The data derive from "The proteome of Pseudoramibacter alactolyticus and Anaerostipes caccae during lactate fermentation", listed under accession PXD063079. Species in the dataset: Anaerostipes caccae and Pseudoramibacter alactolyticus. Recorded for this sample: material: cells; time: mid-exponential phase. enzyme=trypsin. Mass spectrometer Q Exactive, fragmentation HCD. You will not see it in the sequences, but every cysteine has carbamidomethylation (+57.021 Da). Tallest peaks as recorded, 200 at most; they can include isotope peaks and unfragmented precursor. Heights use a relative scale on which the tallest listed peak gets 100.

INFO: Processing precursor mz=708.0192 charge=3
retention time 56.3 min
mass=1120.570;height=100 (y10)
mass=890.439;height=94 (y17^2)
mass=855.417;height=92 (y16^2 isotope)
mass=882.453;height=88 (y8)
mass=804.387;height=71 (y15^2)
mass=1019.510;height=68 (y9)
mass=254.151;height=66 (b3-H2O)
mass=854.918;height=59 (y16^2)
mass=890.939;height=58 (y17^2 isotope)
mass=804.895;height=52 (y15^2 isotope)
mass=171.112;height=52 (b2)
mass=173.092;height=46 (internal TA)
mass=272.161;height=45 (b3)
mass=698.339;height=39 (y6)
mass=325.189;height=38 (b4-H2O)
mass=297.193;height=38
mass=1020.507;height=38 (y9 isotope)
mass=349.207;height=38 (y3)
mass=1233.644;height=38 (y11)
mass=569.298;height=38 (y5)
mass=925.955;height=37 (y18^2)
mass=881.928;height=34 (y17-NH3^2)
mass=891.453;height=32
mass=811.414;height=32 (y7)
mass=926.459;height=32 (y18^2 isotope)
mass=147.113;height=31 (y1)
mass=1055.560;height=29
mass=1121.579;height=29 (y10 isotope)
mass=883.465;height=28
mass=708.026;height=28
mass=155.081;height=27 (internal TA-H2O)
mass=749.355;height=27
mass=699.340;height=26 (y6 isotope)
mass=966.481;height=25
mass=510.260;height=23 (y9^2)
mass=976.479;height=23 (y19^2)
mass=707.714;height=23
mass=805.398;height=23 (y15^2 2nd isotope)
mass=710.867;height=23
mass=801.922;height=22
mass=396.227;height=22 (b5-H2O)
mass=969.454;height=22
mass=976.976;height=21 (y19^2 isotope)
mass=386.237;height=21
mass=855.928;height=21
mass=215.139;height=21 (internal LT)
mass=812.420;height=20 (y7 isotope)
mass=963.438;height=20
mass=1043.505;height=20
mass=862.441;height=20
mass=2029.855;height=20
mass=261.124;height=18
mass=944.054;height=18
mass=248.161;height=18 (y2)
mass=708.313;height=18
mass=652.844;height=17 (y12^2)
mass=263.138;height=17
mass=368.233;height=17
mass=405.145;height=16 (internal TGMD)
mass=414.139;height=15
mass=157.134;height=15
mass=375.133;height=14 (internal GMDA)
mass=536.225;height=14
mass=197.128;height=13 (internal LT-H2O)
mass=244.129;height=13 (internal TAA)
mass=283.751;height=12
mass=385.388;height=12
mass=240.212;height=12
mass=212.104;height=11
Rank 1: GLTAATGMDALTHAIEGYTTK
Probability: 90%
Next best: none
Mods: none
Error: -2.6 ppm
Backbone bonds with an ion: 16 of 20
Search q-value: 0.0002
Species: Anaerostipes caccae
Order not shown by the fragments: G1-L2, G7-D9, G17-Y18